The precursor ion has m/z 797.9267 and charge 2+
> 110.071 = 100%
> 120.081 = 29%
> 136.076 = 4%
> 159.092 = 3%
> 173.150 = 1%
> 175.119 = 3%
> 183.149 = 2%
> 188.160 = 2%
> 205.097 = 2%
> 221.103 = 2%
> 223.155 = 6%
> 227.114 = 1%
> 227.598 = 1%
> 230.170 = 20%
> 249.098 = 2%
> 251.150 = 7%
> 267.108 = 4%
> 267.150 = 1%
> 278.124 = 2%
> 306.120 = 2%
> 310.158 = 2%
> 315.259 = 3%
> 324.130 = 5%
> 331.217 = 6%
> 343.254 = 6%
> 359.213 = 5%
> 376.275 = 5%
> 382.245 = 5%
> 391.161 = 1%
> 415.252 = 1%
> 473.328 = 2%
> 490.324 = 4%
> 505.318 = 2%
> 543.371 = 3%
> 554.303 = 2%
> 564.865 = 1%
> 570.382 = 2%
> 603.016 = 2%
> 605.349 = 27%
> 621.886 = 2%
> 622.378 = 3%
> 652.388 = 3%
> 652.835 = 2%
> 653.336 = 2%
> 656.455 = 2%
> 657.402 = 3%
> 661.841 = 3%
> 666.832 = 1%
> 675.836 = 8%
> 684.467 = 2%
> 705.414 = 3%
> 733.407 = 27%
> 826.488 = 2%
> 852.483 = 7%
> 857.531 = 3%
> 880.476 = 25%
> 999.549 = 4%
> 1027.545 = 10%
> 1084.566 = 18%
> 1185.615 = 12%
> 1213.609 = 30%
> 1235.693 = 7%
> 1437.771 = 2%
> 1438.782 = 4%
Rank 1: (+229.16)-LFDQFFGEHLL
Match confidence: 0.99
PTMs: a TMT 6/10/11-plex tag on the N-terminus | Cleavages seen: 9 of 10 | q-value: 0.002 | Taxon: Mus musculus | Termini: one end was not made by the enzyme
Peaks accounted for:
m/z 110.071: Imm-H
m/z 1213.609: b8
m/z 120.081: Imm-F
m/z 733.407: b4
m/z 605.349: b3
m/z 880.476: b5
m/z 230.170: tag ion
m/z 1084.566: b7
m/z 1185.615: a8
m/z 1027.545: b6
m/z 675.836: b9(2+)
m/z 251.150: internal HL
m/z 852.483: a5
m/z 343.254: b1
m/z 223.155: internal HL-28
m/z 324.130: internal GEH
m/z 382.245: y3
m/z 999.549: a6
m/z 490.324: b2
m/z 267.108: internal EH
m/z 315.259: a1
m/z 705.414: a4
m/z 249.098: internal EH-18
m/z 306.120: internal GEH-18
m/z 205.097: internal FG
m/z 666.832: b9-18(2+)
m/z 391.161: internal FDQ

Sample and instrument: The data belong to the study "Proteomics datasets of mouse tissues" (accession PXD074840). The analysed material came from Mus musculus. Sample conditions: strain: C57BL/6N; sex: male and female mixed in TMT set. Digestion was done with trypsin. The instrument was Orbitrap Exploris 240, and the fragmentation method was HCD.